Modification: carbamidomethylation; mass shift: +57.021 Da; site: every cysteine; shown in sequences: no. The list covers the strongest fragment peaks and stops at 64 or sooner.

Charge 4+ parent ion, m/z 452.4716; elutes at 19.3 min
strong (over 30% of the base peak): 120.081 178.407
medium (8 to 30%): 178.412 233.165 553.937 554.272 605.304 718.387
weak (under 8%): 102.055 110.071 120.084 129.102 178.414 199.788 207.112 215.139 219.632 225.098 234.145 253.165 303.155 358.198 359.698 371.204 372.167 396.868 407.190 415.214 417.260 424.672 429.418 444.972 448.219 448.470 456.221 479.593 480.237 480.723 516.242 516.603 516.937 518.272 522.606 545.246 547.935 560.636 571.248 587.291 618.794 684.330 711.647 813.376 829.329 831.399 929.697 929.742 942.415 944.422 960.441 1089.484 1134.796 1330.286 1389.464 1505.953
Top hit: FLRPSDDEELSFHSK
Estimated probability: 99%
PTMs: none
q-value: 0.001
Protein's organism: Homo sapiens
Neutral mass: 1805.857 Da
Residues the ladder does not order: P4-D7, S14-K15
Fragment ions:
imm. E 102.06
imm. H 110.07
imm. F 120.08
y1-18 129.10
internal-HS 225.10
a2 233.17
y2 234.15
y5^2 303.16
y6^2 359.70
y3 371.20
internal-SFH 372.17
y7-18^2 415.21
b3 417.26
prec-17^4 448.22
prec-17^4 M+1 448.47
internal-RPSD 456.22
b8^2 480.72
y13^3 516.24
y4 518.27
b9^2 545.25
y14^3 553.94
y14^3 M+1 554.27
y5-18 587.29
y5 605.30
y6 718.39
b7 831.40
b8 960.44
b9 1089.48

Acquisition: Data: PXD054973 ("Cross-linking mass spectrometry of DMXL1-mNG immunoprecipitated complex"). The sample originates from Homo sapiens. Recorded for this sample: strain: U2OS; material: cells; genotype: DMXL1-mNeonGreen tagged; extract: anti-mNeonGreen immunoprecipitate, DSSO cross-linked peptides. Enzymatic digestion was performed using trypsin. These are HCD spectra acquired on Orbitrap Fusion Lumos.